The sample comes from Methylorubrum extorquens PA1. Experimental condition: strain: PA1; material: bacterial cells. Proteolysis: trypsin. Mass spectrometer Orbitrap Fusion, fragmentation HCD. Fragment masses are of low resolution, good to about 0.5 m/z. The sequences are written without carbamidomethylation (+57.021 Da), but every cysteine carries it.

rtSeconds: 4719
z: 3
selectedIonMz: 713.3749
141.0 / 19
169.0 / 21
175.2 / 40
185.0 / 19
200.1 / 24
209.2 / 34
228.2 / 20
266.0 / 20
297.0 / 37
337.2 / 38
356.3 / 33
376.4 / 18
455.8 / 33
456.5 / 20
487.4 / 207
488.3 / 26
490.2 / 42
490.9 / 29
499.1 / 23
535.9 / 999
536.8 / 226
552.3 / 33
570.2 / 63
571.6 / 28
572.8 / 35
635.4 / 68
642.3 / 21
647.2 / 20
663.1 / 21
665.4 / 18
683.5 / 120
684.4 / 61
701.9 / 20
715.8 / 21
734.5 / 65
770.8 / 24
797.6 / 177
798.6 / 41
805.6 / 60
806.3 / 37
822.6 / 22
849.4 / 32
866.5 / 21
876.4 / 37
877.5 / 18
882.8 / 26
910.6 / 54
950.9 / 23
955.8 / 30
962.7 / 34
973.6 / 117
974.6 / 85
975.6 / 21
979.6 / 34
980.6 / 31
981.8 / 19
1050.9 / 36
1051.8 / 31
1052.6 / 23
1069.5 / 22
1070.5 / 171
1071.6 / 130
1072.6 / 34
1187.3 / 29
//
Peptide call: AHFTLLNISAPPAAVAEMER
Confidence: secure
PTMs: none
Molecular formula: C95H152N26O28S
Calculated mass: 2137.0990 Da
Backbone bonds with an ion: 13 of 19
From protein: Small ribosomal subunit protein bS6 (rpsF, A9W8G4)
Location: 58-77
Neutral mass: 2137.103 Da
Residues the ladder does not order: A1-H2, T4-L6, A16-E19
Peak identities:
y1 175.2
y5 635.4
y6 734.5
y7 805.6
y8 876.4
y9 973.6
y9++ 487.4
y10 1070.5
y10++ 535.9
y11++ 571.6
b2 209.2
b3 356.3
b6 683.5
b7 797.6
b8 910.6
b5-H2O 552.3
b9-H2O 979.6
b6 isotope 684.4
b7 isotope 798.6
y8 isotope 877.5
y9 isotope 974.6
y10 isotope 1071.6